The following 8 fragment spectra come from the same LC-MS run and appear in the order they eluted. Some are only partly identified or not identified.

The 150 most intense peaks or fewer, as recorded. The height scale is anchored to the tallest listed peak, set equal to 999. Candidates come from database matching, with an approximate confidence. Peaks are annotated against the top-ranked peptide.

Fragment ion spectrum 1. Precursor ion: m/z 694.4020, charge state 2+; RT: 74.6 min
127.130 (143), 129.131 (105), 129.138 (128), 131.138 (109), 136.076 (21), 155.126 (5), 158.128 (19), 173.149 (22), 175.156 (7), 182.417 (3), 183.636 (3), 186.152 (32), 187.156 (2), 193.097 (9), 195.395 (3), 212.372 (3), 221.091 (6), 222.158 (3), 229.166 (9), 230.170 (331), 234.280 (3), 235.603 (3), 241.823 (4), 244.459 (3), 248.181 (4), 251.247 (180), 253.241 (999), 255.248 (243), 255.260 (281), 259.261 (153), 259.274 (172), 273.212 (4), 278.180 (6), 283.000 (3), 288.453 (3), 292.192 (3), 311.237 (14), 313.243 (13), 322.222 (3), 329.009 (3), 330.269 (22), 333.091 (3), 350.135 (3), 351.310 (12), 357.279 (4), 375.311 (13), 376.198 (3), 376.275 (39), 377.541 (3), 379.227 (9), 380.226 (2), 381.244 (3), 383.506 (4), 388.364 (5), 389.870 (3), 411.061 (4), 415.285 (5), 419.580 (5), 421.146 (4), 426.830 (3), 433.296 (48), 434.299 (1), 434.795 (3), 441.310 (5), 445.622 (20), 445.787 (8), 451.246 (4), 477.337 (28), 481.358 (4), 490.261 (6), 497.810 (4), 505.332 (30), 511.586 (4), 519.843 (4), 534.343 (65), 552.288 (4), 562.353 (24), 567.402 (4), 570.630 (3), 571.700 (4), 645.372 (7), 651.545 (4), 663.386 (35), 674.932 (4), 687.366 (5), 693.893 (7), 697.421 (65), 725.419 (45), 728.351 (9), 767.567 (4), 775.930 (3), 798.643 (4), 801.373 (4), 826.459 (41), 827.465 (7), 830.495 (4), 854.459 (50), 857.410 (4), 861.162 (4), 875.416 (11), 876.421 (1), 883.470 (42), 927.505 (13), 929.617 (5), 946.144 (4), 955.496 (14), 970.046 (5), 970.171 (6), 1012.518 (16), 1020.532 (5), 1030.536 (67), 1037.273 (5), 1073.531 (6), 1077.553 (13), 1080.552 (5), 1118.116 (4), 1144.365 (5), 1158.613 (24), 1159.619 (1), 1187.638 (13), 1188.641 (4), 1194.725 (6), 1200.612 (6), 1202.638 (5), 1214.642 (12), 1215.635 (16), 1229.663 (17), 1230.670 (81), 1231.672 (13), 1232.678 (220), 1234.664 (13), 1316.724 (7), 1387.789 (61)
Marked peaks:
- 230.17: whole tag
- 127.13: reporter
- 129.14: reporter
- 131.14: reporter
- 129.13: reporter
- 1030.54: y7
- 534.34: y3
- 697.42: a4
- 1387.79: prec
- 854.46: b5
- 433.30: y2
- 725.42: b4
- 883.47: y6
- 826.46: a5
- 376.28: y1
- 663.39: y4
- 505.33: b2
- 477.34: a2
- 562.35: b3
- 330.27: a1
- 136.08: immonium Y
- 1012.52: b7
- 827.47: a5 isotope
- 645.37: y4-H2O
- 415.29: y2-H2O
- 434.30: y2 isotope
Possible peptides:
#1 K(tmt)FGYETGK(tmt), moderate, 70%
#2 (tmt)-KFGYETGK(tmt), very weak, 25%

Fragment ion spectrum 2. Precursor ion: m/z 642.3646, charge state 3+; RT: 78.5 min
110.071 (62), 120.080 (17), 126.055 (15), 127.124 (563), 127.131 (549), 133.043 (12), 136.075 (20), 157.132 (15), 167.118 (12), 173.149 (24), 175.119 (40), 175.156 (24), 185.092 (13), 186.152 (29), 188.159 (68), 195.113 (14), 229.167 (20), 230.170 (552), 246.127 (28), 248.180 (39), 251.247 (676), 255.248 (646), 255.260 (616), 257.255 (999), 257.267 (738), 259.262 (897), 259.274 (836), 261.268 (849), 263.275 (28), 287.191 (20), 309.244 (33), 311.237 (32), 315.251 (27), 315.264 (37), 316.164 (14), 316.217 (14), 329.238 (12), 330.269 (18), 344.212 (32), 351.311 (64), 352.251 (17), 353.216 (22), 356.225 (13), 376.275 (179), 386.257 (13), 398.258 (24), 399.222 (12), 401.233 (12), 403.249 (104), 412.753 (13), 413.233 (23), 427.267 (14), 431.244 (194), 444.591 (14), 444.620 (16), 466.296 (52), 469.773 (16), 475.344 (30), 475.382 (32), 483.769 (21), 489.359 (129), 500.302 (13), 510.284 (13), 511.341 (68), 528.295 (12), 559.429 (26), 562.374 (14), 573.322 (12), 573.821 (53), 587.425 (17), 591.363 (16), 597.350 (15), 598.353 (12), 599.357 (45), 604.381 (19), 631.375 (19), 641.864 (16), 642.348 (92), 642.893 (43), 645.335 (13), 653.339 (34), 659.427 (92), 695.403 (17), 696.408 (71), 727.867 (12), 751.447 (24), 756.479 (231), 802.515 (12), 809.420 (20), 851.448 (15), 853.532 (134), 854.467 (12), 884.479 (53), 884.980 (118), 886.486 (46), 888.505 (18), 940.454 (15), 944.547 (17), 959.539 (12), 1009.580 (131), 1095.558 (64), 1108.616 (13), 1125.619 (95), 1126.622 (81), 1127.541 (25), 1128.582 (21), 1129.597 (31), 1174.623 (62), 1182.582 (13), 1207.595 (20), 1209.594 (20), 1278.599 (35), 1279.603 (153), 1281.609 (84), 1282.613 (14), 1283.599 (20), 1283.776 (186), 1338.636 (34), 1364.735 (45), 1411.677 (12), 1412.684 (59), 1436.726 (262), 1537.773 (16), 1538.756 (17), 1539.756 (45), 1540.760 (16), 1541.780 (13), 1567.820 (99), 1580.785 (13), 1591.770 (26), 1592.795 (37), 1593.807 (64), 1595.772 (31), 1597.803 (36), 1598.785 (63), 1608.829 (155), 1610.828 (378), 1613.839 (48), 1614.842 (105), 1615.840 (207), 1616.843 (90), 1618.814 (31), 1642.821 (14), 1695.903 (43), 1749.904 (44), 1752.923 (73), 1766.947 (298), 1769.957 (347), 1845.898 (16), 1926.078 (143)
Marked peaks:
- 127.12: reporter
- 230.17: whole tag
- 127.13: reporter
- 1436.73: b8
- 376.28: y1
- 489.36: y2
- 110.07: immonium H
- 1174.62: b6
- 1338.64: y9
- 559.43: a1
- 751.45: y4
- 483.77: b4++
- 1207.60: y8-NH3
- 604.38: y3
- 888.51: y5
- 587.43: b1
- 120.08: immonium F
- 510.28: b5-H2O++
- 528.30: y7-H2O++
- 959.54: y6
Possible peptides:
#1 (tmt)-K(tmt)NENAHFDIK(tmt) with a sodium ion in place of a proton (+21.982 Da); the site is not settled, weak, 40%

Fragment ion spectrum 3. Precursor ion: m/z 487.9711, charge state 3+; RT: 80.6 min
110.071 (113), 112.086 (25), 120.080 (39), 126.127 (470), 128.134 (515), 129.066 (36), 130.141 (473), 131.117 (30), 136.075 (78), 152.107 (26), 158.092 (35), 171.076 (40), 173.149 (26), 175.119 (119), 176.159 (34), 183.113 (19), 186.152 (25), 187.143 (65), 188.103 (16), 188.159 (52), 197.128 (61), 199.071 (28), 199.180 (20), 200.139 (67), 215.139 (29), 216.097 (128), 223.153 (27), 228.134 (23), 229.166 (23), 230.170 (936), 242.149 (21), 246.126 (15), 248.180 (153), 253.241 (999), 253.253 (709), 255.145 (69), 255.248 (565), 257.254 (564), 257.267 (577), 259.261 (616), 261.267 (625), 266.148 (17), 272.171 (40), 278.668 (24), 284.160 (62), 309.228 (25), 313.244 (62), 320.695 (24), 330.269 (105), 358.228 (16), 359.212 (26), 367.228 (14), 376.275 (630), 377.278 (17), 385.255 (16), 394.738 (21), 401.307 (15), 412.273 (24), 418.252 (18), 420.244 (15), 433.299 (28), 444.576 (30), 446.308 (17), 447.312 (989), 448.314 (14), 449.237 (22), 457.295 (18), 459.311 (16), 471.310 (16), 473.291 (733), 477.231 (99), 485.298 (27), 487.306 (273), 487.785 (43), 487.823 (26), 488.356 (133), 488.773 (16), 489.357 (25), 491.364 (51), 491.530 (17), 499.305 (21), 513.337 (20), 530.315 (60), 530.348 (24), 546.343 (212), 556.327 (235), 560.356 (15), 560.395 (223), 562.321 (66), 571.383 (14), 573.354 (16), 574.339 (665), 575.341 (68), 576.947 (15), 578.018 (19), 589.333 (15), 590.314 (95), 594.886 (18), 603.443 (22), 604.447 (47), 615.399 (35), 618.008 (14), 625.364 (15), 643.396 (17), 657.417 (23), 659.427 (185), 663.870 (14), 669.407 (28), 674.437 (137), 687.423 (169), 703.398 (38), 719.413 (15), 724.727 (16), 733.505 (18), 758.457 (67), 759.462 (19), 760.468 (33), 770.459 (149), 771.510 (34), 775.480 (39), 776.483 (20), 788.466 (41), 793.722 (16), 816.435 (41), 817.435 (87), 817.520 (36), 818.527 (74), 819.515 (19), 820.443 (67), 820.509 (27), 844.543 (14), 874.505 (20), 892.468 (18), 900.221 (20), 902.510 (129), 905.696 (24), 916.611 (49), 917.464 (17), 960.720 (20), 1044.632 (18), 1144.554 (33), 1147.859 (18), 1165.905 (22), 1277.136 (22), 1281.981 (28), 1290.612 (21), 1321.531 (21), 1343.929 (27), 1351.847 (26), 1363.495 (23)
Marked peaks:
- 447.31: y2
- 230.17: whole tag
- 473.29: b2
- 574.34: b3
- 376.28: y1
- 128.13: reporter
- 130.14: reporter
- 126.13: reporter
- 556.33: b3-H2O
- 560.40: y3
- 546.34: a3
- 659.43: a4
- 687.42: b4
- 770.46: b5-H2O
- 674.44: y4
- 902.51: b6
- 330.27: a1
- 575.34: b3 isotope
- 758.46: y5-NH3
- 788.47: b5
- 775.48: y5
- 669.41: b4-H2O
- 278.67: b3-H2O++
- 657.42: y4-NH3
- 394.74: b5++
- 776.48: y5 isotope
- 759.46: y5-NH3 isotope
- 377.28: y1 isotope
- 448.31: y2 isotope
Possible peptides:
#1 K(tmt)DTLTNIAK(tmt), strong, 95%
Modifications: a TMT 6/10/11-plex tag on K1 and a TMT 6/10/11-plex tag on K9
Molecular formula: C59[13C]8H118N14[15N]2O19
Source protein: Oligomycin sensitivity conferral protein (MGAL_10B052237, A0A8B6F8A8)
Location: 85-93

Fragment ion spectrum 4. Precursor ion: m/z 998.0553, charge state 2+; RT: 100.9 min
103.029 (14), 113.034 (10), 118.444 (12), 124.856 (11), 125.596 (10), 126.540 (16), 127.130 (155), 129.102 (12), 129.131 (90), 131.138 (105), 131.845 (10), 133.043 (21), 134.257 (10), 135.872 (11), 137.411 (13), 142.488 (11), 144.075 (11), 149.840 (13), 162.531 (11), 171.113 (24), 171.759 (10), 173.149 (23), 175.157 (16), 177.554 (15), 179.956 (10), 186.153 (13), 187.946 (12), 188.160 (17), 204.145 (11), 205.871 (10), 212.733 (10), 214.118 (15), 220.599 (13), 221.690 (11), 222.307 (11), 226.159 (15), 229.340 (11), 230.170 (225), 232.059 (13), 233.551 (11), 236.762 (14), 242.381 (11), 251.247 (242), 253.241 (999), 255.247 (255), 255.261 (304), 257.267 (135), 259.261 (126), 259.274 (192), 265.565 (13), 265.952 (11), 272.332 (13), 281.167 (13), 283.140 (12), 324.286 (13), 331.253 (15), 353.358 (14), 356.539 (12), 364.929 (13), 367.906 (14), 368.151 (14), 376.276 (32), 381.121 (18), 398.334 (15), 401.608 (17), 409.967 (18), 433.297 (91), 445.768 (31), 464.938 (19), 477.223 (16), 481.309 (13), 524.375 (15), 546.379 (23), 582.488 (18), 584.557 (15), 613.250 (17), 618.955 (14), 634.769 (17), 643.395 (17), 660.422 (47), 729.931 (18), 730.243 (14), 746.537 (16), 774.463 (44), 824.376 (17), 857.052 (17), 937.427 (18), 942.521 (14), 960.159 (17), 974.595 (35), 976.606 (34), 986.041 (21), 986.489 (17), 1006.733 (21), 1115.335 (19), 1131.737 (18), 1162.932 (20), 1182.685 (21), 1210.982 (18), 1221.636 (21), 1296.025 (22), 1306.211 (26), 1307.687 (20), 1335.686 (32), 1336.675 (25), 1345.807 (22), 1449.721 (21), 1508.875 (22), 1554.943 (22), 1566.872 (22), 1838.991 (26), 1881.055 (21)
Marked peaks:
- 230.17: whole tag
- 127.13: reporter
- 131.14: reporter
- 433.30: y2
- 129.13: reporter
- 660.42: y4
- 774.46: y5
- 1335.69: b10
- 376.28: y1
- 171.11: b2
- 546.38: y3
- 1345.81: y8
- 1508.88: y9
- 1221.64: b9
- 1449.72: b11
- 133.04: immonium C(cam)
- 1307.69: a10
- 1131.74: y6
- 643.40: y4-NH3
Possible peptides:
#1 IGVGC(cam)YVDK(tmt)NNLGK(tmt), strong, 90%
Modifications: carbamidomethylation on C5, a TMT 6/10/11-plex tag on K9 and a TMT 6/10/11-plex tag on K14
Molecular formula: C82[13C]8H149N21[15N]2O25S

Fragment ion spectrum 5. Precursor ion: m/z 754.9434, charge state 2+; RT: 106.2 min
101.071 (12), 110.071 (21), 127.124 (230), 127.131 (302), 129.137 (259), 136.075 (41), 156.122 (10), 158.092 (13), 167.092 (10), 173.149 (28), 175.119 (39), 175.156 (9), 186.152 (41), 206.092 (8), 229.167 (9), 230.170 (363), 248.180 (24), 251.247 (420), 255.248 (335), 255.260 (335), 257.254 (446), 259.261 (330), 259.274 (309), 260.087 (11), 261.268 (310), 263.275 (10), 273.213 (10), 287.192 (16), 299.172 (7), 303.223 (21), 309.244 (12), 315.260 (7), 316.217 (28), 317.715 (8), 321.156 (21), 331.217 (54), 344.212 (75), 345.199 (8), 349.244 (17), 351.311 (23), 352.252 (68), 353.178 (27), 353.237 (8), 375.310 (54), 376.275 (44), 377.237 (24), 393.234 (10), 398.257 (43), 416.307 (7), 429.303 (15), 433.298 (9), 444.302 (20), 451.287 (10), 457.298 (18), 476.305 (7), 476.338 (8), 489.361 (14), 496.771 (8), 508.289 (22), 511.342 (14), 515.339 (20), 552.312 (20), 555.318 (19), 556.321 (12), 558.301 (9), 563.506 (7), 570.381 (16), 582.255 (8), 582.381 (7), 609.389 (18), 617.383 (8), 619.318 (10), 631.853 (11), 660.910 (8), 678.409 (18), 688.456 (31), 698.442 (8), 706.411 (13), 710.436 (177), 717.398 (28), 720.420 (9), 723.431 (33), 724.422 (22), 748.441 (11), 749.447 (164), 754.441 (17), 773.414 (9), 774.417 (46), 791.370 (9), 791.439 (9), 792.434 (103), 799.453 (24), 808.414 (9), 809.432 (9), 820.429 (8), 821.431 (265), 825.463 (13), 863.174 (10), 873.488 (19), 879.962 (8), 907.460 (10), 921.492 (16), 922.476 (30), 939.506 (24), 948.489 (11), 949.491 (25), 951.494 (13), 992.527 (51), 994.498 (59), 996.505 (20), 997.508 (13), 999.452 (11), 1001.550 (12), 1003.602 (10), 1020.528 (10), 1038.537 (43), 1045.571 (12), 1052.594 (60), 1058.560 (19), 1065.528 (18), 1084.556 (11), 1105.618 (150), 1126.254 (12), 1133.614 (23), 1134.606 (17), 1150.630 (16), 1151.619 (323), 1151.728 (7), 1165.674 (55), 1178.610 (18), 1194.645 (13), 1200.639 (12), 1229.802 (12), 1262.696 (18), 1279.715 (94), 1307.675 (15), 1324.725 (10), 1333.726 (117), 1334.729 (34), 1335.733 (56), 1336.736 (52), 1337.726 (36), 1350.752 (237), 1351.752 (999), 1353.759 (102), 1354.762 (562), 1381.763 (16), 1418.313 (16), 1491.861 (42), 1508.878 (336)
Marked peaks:
- 230.17: whole tag
- 1508.88: prec
- 127.13: reporter
- 821.43: b5
- 129.14: reporter
- 127.12: reporter
- 1105.62: a8
- 344.21: b1
- 1052.59: y7
- 1165.67: y8
- 992.53: a7
- 376.28: y1
- 688.46: y4
- 922.48: y6-NH3
- 316.22: a1
- 949.49: b6
- 939.51: y6
- 1133.61: b8
- 457.30: b2
- 570.38: b3
- 921.49: y6-H2O
- 429.30: a2
- 489.36: y2
- 825.46: y5
- 101.07: immonium Q
- 1020.53: b7
Possible peptides:
#1 (tmt)-NIINDQALK(tmt), carrying a sodium ion in place of a proton (+21.982 Da) at an undetermined site, weak, 40%

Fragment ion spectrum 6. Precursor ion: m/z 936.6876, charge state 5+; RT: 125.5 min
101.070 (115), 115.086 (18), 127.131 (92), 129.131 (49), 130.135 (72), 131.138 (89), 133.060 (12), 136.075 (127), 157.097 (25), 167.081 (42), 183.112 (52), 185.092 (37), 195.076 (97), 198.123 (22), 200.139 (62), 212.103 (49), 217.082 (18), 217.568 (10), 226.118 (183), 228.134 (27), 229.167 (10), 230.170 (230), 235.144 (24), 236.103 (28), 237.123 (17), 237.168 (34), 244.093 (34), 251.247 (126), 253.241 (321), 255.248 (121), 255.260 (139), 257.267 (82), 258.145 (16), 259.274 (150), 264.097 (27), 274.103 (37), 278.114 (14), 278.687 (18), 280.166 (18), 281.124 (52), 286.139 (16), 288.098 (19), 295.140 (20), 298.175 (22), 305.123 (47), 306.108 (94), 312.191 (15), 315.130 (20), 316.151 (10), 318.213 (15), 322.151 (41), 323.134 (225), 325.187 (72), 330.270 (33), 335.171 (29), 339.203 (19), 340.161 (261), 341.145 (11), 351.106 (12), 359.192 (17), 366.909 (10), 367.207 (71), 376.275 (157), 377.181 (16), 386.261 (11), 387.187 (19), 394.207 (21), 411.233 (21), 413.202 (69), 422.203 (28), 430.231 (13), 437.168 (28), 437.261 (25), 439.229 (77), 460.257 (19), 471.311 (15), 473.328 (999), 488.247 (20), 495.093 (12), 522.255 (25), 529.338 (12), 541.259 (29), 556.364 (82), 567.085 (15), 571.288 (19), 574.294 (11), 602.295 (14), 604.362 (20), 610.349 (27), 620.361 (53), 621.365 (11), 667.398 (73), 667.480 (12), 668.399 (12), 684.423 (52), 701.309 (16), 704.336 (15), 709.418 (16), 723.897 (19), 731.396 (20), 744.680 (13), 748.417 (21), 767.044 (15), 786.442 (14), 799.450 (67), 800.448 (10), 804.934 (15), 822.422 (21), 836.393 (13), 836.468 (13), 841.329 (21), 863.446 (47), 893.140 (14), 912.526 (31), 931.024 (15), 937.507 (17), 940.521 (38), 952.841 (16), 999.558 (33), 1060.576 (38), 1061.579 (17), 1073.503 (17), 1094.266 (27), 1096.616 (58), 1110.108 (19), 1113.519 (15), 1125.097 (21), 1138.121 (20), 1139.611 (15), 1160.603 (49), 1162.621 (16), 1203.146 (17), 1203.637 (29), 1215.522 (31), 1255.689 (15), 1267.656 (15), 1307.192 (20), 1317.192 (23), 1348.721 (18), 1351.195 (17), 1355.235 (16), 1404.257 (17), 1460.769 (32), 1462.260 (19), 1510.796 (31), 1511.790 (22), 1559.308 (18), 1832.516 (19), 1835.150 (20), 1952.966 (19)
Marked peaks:
- 473.33: y2
- 340.16: b3
- 230.17: whole tag
- 323.13: b3-NH3
- 376.28: y1
- 136.08: immonium Y
- 101.07: immonium Q
- 195.08: b2-NH3
- 127.13: reporter
- 131.14: reporter
- 556.36: y3-CH4SO
- 439.23: b4
- 130.14: reporter
- 325.19: int. PQV
- 413.20: int. PSLD
- 799.45: y5-CH4SO
- 1096.62: y8-CH4SO
- 620.36: y3
- 684.42: y4-CH4SO
- 129.13: reporter
- 212.10: b2
- 863.45: y5
- 322.15: b3-H2O
- 940.52: int. PDQLEK(tmt)
- 237.17: y2++
- 999.56: y7-CH4SO
- 541.26: int. PSLDQ
- 422.20: b4-NH3
- 610.35: int. HDK(tmt)
- 298.18: int. PSL
- 411.23: a4
- 748.42: y4
- 731.40: y4-NH3
- 315.13: int. QAD
- 488.25: int. PQVY
- 571.29: int. PLTMQ
- 280.17: int. PSL-H2O
- 286.14: int. ADV
- 709.42: int. VHDK(tmt)
- 312.19: int. PLT
- 602.30: b5
- 341.15: int. PDQ
- 621.37: y3 isotope
- 574.29: a5
- 800.45: y5-CH4SO isotope
- 316.15: int. SLD
Possible peptides:
#1 NPQVYTNGLQADVHDK(tmt)PDQLEK(tmt)PLTMQPSLDQM(ox)PK(tmt), strong, 90%
Modifications: a TMT 6/10/11-plex tag on K16, a TMT 6/10/11-plex tag on K22, oxidation on M33 and a TMT 6/10/11-plex tag on K35
Molecular formula: C196[13C]12H335N50[15N]3O64S2
Source protein: Vitellogenin (MGAL_10B083961, A0A8B6F3S5)
Location: 311-345

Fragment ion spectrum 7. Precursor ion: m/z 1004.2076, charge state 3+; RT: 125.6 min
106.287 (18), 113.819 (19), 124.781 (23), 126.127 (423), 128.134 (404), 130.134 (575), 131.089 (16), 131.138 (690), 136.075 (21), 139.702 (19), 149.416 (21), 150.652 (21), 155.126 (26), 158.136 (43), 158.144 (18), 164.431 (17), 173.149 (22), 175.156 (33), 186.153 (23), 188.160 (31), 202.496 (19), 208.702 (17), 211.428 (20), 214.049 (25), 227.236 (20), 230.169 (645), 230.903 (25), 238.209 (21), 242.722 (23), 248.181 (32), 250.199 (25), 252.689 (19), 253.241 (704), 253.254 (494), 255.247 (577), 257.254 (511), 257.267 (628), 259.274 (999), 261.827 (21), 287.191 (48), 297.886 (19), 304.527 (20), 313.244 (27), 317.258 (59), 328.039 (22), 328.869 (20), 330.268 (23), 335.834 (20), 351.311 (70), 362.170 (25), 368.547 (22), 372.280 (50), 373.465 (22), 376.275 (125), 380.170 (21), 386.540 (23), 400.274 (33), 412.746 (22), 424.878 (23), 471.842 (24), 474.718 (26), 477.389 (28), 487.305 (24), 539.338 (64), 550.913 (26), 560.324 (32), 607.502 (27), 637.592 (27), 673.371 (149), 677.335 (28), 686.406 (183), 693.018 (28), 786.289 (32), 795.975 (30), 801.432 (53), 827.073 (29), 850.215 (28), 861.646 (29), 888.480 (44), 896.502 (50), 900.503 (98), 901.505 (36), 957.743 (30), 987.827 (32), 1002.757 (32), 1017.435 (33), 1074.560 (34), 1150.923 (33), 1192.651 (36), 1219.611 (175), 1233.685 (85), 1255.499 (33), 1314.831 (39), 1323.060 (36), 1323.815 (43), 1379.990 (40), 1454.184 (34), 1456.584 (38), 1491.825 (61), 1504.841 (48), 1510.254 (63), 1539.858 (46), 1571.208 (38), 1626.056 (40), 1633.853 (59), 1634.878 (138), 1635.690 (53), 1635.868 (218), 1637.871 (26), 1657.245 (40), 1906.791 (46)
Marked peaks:
- 131.14: reporter
- 230.17: whole tag
- 130.13: reporter
- 126.13: reporter
- 128.13: reporter
- 686.41: y3
- 1219.61: y8
- 673.37: b5
- 376.28: y1
- 900.50: y5
- 539.34: y2
- 801.43: y4
- 896.50: b11++
- 372.28: a2
- 287.19: b1
- 901.51: y5 isotope
- 400.27: b2
- 487.31: b3
- 136.08: immonium Y
Possible peptides:
#1 (tmt)-GLSADK(tmt)SDSK(tmt)N(deam)GFDVDFYK(tmt), strong, 90%
Modifications: a TMT 6/10/11-plex tag on the N-terminus, a TMT 6/10/11-plex tag on K6, a TMT 6/10/11-plex tag on K10, deamidation on N11 and a TMT 6/10/11-plex tag on K19
Molecular formula: C124[13C]16H216N26[15N]4O42
Source protein: Vitellogenin (MGAL_10B083961, A0A8B6F3S5)
Location: 884-902

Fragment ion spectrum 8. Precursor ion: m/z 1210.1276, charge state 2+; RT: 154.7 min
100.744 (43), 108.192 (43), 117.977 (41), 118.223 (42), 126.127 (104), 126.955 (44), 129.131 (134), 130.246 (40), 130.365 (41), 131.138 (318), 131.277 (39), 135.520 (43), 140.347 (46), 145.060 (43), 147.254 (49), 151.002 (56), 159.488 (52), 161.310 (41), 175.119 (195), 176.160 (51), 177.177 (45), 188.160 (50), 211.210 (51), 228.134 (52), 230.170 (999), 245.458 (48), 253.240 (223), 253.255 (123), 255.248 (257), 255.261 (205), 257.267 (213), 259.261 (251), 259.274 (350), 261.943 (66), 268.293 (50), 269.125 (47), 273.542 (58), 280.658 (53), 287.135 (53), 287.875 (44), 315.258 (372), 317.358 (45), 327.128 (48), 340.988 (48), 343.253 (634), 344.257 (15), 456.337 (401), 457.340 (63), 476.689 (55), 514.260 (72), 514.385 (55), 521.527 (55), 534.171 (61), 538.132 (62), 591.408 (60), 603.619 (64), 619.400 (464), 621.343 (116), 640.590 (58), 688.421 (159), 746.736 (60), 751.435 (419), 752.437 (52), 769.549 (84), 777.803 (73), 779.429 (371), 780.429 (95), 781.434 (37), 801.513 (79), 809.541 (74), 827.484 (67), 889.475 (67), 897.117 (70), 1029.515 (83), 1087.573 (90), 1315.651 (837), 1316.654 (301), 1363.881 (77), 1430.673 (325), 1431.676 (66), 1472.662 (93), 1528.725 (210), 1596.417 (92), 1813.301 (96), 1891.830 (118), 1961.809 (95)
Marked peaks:
- 230.17: whole tag
- 1315.65: y13
- 343.25: b1
- 619.40: b3
- 751.44: a4
- 456.34: b2
- 315.26: a1
- 779.43: b4
- 1430.67: y14
- 131.14: reporter
- 1316.65: y13 isotope
- 175.12: y1
- 129.13: reporter
- 126.13: reporter
- 780.43: b4 isotope
- 1087.57: y10
- 514.26: y4-NH3
- 889.48: y8
- 1431.68: y14 isotope
- 457.34: b2 isotope
- 591.41: a3
- 287.14: y2-NH3
- 752.44: a4 isotope
- 327.13: int. PN(deam)GG
- 269.13: int. GNP
- 781.43: b4 2nd isotope
- 344.26: b1 isotope
Possible peptides:
#1 (tmt)-ILYC(cam)IPN(deam)GGNPTGTSLNLER, moderate, 75%

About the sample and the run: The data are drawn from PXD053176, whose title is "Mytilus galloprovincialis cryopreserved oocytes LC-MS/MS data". The sample analysed here came from Mytilus galloprovincialis. Sample details: material: oocytes; multiplexed conditions: seawater control, DMSO 1.5 M, ethylene glycol 1.5 M, each cryoprotectant with flash freezing or monitored slow freezing; fraction: 5. Protein digestion was performed with trypsin. The data come from LTQ Orbitrap Elite.